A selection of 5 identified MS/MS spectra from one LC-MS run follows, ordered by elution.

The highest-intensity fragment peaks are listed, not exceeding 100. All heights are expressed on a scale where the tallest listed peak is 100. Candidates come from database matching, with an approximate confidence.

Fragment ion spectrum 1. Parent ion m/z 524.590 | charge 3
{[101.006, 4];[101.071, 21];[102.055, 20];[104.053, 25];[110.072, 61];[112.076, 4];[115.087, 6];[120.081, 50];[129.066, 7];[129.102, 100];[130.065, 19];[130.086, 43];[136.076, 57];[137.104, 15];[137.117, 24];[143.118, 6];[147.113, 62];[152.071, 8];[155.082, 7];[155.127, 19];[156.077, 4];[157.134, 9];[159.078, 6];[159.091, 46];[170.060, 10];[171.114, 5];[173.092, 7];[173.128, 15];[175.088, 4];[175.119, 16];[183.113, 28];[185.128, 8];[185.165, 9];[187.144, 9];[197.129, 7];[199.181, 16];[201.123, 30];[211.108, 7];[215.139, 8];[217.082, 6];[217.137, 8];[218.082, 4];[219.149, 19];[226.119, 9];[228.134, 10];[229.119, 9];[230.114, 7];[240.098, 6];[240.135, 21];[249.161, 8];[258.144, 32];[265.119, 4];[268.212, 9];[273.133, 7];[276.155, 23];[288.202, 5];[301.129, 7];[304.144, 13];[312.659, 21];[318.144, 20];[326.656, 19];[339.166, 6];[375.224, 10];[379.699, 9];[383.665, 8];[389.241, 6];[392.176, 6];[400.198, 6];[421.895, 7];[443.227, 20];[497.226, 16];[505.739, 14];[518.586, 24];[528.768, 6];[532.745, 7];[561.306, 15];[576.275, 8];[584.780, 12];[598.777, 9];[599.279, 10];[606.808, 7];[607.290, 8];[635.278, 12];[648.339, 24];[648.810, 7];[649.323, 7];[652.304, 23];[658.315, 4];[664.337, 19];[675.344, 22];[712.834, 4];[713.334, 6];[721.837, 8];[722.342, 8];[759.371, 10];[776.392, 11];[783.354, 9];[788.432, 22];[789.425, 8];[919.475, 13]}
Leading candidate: KEQEHMINWVEK via the M+1 peak
Certainty: 90%
Explained intensity: 55%
Protein: ATP synthase peripheral stalk subunit b, mitochondrial (ATP5PB, P24539)
Organism: Homo sapiens
What each peak is:
| m/z | ion |
|---|---|
| 101.071 | Imm-Q |
| 102.055 | Imm-E |
| 104.053 | Imm-M |
| 110.072 | Imm-H |
| 129.102 | y1-H2O |
| 130.086 | y1-NH3 |
| 147.113 | y1 |
| 159.091 | Imm-W |
| 201.123 | int(VE-CO) |
| 211.108 | int(VE-H2O) |
| 228.134 | int(IN) |
| 229.119 | int(VE) |
| 240.135 | b2-H2O |
| 258.144 | b2 |
| 273.133 | int(NW-CO) |
| 276.155 | y2 |
| 301.129 | int(NW) |
| 318.144 | b5-NH3²⁺ |
| 326.656 | b5²⁺ |
| 375.224 | y3 |
| 383.665 | b6-NH3²⁺ |
| 392.176 | b6²⁺ |
| 400.198 | int(NWV) |
| 505.739 | b8²⁺ |
| 518.586 | p-NH3³⁺ |
| 528.768 | y8²⁺ |
| 561.306 | y4 |
| 584.780 | y9-NH3²⁺ |
| 598.777 | b9²⁺ |
| 599.279 | b9²⁺ isotope |
| 635.278 | b5-NH3 |
| 648.810 | y10-NH3²⁺ |
| 652.304 | b5 |
| 658.315 | y5-NH3 |
| 675.344 | y5 |
| 712.834 | b11²⁺ |
| 713.334 | y11-NH3²⁺ |
| 721.837 | y11²⁺ |
| 722.342 | y11²⁺ isotope |
| 783.354 | b6 |
| 788.432 | y6 |
| 919.475 | y7 |

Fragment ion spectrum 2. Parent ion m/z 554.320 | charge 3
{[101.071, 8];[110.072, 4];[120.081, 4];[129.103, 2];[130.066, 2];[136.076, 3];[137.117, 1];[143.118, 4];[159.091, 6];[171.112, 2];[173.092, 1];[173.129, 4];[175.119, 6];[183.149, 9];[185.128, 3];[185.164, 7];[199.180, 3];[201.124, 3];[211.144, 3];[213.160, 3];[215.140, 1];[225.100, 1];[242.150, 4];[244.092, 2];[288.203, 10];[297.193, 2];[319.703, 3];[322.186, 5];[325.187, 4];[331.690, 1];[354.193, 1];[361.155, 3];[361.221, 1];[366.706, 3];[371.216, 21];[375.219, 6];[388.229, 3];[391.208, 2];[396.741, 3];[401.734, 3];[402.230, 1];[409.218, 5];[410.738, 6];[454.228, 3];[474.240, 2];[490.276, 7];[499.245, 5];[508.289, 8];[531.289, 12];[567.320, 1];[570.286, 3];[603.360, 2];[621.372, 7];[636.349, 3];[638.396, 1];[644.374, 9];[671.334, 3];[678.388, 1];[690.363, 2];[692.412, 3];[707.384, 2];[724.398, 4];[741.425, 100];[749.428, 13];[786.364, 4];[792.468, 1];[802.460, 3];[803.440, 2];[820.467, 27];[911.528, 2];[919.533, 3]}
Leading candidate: ALHSVLQAVPLNELR via the M+1 peak
Certainty: 90%
Explained intensity: 81%
Protein: 26S proteasome non-ATPase regulatory subunit 5 (PSMD5, Q16401)
Organism: Homo sapiens
What each peak is:
| m/z | ion |
|---|---|
| 101.071 | Imm-Q |
| 110.072 | Imm-H |
| 143.118 | int(AV-CO) |
| 171.112 | int(AV) |
| 175.119 | y1 |
| 183.149 | int(PL-CO) |
| 185.128 | b2 |
| 185.164 | int(VL-CO) |
| 211.144 | int(PL) |
| 213.160 | int(VL) |
| 225.100 | int(HS) |
| 242.150 | int(LQ) |
| 244.092 | int(NE) |
| 288.203 | y2 |
| 322.186 | b3 |
| 325.187 | int(PLN) |
| 366.706 | b7-NH3²⁺ |
| 371.216 | y6²⁺ |
| 375.219 | b7²⁺ |
| 391.208 | b4-H2O |
| 401.734 | b8-H2O²⁺ |
| 402.230 | b8-NH3²⁺ |
| 409.218 | b4 |
| 410.738 | b8²⁺ |
| 454.228 | int(PLNE) |
| 490.276 | b5-H2O |
| 508.289 | b5 |
| 531.289 | y4 |
| 603.360 | b6-H2O |
| 621.372 | b6 |
| 644.374 | y5 |
| 724.398 | y6-NH3 |
| 741.425 | y6 |
| 749.428 | b7 |
| 792.468 | a8 |
| 802.460 | b8-H2O |
| 803.440 | b8-NH3 |
| 820.467 | b8 |
| 911.528 | y8 |
| 919.533 | b9 |

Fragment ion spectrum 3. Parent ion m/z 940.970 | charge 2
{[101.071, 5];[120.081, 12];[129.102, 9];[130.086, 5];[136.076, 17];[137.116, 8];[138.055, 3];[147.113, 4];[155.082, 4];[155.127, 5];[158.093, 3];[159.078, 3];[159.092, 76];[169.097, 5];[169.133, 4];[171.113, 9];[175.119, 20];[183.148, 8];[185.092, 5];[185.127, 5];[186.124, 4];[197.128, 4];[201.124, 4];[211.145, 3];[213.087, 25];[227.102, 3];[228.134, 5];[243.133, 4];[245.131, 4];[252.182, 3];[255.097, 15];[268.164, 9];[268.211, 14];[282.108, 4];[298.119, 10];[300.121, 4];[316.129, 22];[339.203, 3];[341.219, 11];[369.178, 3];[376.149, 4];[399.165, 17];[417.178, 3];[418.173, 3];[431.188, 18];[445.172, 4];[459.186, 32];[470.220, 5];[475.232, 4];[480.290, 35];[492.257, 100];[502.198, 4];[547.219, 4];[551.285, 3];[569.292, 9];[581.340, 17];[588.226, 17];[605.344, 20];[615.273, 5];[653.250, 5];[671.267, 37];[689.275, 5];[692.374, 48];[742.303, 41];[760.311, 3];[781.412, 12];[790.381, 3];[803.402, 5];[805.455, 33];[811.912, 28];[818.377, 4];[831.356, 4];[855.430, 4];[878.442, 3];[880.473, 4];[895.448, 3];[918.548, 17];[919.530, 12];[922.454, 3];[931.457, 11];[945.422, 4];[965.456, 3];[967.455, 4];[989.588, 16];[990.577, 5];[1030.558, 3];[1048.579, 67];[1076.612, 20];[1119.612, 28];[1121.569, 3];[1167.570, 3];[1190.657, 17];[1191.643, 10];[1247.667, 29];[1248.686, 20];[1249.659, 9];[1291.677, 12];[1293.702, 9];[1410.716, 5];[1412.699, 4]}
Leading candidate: LGSPDYGNSALLSLPGYR via the M+1 peak
Certainty: 90%
Explained intensity: 35%
Protein: Nuclear mitotic apparatus protein 1 (NUMA1, Q14980)
Organism: Homo sapiens
What each peak is:
| m/z | ion |
|---|---|
| 136.076 | Imm-Y |
| 158.093 | y1-NH3 |
| 171.113 | b2 |
| 175.119 | y1 |
| 268.164 | int(LPG) |
| 282.108 | int(SPD-H2O) |
| 300.121 | int(SPD) |
| 376.149 | int(PDY) |
| 470.220 | b5 |
| 475.232 | y4-NH3 |
| 492.257 | y4 |
| 547.219 | int(PDYGN) |
| 605.344 | y5 |
| 615.273 | b6-H2O |
| 692.374 | y6 |
| 803.402 | y15-NH3²⁺ |
| 805.455 | y7 |
| 811.912 | y15²⁺ |
| 855.430 | y16²⁺ |
| 918.548 | y8 |
| 989.588 | y9 |
| 1076.612 | y10 |
| 1190.657 | y11 |
| 1247.667 | y12 |
| 1410.716 | y13 |

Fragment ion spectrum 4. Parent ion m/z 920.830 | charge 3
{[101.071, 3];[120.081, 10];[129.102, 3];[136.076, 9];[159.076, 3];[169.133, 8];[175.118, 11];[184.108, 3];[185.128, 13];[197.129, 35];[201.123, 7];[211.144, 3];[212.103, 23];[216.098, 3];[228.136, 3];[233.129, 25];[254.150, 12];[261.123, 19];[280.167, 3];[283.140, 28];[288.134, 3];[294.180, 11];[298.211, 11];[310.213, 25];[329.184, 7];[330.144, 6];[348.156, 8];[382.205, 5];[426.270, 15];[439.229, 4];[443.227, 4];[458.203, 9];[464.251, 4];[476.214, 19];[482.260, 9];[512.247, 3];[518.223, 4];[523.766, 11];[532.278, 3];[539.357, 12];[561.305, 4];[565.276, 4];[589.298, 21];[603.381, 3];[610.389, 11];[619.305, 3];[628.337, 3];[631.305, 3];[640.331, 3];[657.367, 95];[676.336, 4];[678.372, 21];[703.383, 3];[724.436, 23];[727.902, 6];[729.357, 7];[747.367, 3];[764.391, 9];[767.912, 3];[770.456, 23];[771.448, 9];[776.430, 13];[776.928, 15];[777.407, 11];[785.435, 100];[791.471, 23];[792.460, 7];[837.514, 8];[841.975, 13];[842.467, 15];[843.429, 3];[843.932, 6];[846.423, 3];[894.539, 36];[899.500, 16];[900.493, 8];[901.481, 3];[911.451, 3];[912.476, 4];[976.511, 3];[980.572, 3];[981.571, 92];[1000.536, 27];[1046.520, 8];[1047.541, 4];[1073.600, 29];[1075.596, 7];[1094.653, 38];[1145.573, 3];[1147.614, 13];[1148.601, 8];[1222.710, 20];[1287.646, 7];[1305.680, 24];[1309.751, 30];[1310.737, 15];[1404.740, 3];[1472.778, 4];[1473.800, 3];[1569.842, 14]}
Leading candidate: PVIPPVSTPGQPNAVGTFTEIPASNIR via the M+1 peak
Certainty: 90%
Explained intensity: 34%
Protein: Pyruvate dehydrogenase protein X component, mitochondrial (PDHX, O00330)
Organism: Homo sapiens
What each peak is:
| m/z | ion |
|---|---|
| 101.071 | Imm-Q |
| 120.081 | Imm-F |
| 169.133 | a2 |
| 175.118 | y1 |
| 197.129 | b2 |
| 228.136 | int(AVG) |
| 283.140 | int(PGQ) |
| 294.180 | int(PPV) |
| 310.213 | b3 |
| 329.184 | y6²⁺ |
| 382.205 | int(PNAV) |
| 439.229 | int(PNAVG) |
| 482.260 | int(PPVST) |
| 565.276 | int(PGQPNA) |
| 603.381 | b6 |
| 640.331 | y6-NH3 |
| 657.367 | y6 |
| 770.456 | y7 |
| 791.471 | b8 |
| 843.932 | y16²⁺ |
| 899.500 | y8 |
| 976.511 | y19-NH3²⁺ |
| 1000.536 | y9 |
| 1073.600 | b11 |
| 1147.614 | y10 |
| 1287.646 | y12-H2O |
| 1305.680 | y12 |
| 1404.740 | y13 |

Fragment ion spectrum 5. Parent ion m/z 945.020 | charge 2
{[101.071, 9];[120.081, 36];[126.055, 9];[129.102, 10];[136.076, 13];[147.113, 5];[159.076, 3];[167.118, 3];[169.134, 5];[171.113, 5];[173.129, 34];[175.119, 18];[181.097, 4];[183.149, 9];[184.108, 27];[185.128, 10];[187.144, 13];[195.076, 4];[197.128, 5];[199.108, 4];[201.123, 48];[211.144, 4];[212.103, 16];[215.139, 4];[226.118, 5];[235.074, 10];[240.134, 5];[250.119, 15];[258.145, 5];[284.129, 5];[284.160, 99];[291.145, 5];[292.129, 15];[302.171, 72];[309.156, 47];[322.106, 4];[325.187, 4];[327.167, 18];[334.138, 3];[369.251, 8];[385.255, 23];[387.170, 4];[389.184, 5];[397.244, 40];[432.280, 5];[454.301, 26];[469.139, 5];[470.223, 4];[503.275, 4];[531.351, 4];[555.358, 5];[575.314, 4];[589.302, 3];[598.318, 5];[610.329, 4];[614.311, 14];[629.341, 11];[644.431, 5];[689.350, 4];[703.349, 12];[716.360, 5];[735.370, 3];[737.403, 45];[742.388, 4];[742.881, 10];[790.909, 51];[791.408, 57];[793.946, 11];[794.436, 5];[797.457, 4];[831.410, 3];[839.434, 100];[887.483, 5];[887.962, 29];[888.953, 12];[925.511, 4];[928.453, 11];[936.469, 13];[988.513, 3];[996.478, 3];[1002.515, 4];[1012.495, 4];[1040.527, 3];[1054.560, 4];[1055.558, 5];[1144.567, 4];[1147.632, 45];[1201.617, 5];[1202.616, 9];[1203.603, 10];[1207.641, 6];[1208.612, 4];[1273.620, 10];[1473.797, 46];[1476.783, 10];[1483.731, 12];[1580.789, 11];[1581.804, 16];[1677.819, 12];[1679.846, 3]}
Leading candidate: TVTIPTQPYQDIVTALK via the M+1 peak
Certainty: 90%
Explained intensity: 41%
Protein: Wings apart-like protein homolog (WAPL, Q7Z5K2)
Organism: Homo sapiens
What each peak is:
| m/z | ion |
|---|---|
| 101.071 | Imm-Q |
| 129.102 | y1-H2O |
| 136.076 | Imm-Y |
| 147.113 | y1 |
| 173.129 | a2 |
| 201.123 | b2 |
| 284.160 | b3-H2O |
| 302.171 | b3 |
| 309.156 | int(PTQ-H2O) |
| 327.167 | int(PTQ) |
| 389.184 | int(QPY) |
| 397.244 | b4-H2O |
| 432.280 | y4 |
| 531.351 | y5 |
| 629.341 | y11-H2O²⁺ |
| 644.431 | y6 |
| 716.360 | int(PYQDIV) |
| 737.403 | y13²⁺ |
| 793.946 | y14²⁺ |
| 1147.632 | y10 |
| 1473.797 | y13 |

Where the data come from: Source organism: Homo sapiens. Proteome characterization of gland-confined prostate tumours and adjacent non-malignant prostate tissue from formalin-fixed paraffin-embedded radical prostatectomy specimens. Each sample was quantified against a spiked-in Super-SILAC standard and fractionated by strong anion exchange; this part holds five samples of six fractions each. Conditions of this sample: material: prostate tissue, formalin-fixed paraffin-embedded; method: Super-SILAC spike-in standard, SAX fractionation, Q Exactive; extract: whole cell protein extract, FASP digest. Protease used: trypsin. Fragmentation was carried out by HCD.